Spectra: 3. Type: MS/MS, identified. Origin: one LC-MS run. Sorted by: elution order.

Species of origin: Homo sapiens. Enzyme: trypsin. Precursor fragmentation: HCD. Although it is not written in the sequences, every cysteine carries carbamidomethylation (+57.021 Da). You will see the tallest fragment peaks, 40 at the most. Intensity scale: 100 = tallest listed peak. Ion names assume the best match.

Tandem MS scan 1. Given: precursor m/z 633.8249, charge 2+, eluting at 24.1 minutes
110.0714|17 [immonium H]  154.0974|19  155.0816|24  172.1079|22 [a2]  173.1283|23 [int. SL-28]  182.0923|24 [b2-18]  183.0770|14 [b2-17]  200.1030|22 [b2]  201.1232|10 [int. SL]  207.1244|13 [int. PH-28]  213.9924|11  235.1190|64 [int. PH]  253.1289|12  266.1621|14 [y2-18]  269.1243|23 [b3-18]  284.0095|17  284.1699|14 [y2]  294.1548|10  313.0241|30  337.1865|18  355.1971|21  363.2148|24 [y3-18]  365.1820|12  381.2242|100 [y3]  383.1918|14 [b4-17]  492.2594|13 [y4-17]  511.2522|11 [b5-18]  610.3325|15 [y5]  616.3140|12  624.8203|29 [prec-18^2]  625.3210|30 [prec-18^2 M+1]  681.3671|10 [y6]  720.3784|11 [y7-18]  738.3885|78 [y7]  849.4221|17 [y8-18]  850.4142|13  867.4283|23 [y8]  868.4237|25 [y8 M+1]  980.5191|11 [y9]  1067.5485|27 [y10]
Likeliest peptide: QASLEGATQPHK - 0.99
Intensity explained: 78%

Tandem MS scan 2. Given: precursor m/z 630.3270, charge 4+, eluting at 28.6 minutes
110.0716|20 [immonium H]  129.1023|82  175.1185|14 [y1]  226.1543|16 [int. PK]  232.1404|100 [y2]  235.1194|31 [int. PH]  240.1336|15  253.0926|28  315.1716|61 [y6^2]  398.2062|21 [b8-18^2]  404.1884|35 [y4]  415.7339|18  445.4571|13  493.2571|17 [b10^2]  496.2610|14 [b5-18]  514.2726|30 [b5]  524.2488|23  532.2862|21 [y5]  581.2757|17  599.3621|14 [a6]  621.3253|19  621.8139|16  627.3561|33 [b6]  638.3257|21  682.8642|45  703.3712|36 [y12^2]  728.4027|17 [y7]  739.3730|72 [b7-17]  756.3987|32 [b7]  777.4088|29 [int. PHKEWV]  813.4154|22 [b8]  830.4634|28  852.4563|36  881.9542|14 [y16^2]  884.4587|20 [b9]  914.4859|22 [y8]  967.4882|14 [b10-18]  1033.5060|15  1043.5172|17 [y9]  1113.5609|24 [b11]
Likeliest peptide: ARQASLEGATQPHKEWVPKGDGR - 0.99
Intensity explained: 66%

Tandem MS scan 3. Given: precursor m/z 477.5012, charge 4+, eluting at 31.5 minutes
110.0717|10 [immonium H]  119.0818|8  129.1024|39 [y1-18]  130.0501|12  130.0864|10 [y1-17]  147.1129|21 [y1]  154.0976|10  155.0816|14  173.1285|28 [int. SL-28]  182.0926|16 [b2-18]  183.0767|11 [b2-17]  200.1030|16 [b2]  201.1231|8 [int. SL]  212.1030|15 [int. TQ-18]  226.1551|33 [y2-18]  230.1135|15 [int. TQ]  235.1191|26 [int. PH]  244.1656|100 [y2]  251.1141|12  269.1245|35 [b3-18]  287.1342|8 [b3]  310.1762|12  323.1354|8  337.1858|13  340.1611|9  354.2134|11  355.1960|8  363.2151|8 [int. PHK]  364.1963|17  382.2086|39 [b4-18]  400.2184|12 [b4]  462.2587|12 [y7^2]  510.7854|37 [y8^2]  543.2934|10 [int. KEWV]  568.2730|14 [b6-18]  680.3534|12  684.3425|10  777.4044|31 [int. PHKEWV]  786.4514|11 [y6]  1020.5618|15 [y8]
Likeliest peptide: QASLEGATQPHKEWVPK isolated at M+1 - 0.90
Intensity explained: 79%